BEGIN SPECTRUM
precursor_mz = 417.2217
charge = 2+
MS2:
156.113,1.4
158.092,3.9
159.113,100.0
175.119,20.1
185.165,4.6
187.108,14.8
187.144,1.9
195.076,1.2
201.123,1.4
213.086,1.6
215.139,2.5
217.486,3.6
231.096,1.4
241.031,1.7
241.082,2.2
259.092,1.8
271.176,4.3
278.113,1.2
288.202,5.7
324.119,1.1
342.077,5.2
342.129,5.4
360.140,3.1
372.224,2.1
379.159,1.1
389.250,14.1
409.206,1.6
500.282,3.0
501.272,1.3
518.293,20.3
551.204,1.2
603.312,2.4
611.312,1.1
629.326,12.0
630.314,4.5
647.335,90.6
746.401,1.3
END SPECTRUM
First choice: SVEETLR
Probability correct: 0.95
Molecular formula: C34H60N10O14
Monoisotopic mass: 832.4290 Da
Mass error: -0.2 ppm
Explained intensity: 91%
Bond coverage: 6 of 6
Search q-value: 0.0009
Fragment assignments: [(159.113, "a2"), (647.335, "y5"), (518.293, "y4"), (175.119, "y1"), (187.108, "b2"), (389.250, "y3"), (629.326, "y5-H2O"), (288.202, "y2"), (342.129, "internal EET-H2O"), (630.314, "y5-NH3"), (271.176, "y2-NH3"), (158.092, "y1-NH3"), (360.140, "internal EET"), (500.282, "y4-H2O"), (215.139, "internal TL"), (241.082, "internal EE-H2O"), (372.224, "y3-NH3"), (187.144, "internal TL-CO"), (259.092, "internal EE"), (213.086, "internal ET-H2O"), (231.096, "internal ET"), (746.401, "y6")]

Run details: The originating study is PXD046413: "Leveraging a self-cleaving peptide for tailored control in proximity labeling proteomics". Species: Homo sapiens. The sample: material: cells; extract: streptavidin pull-down of biotinylated proteins. The digesting enzyme was trypsin. Mass spectrometer: Q Exactive HF. Multiply charged fragments may be listed at their singly charged m/z, since the data were charge-deconvoluted.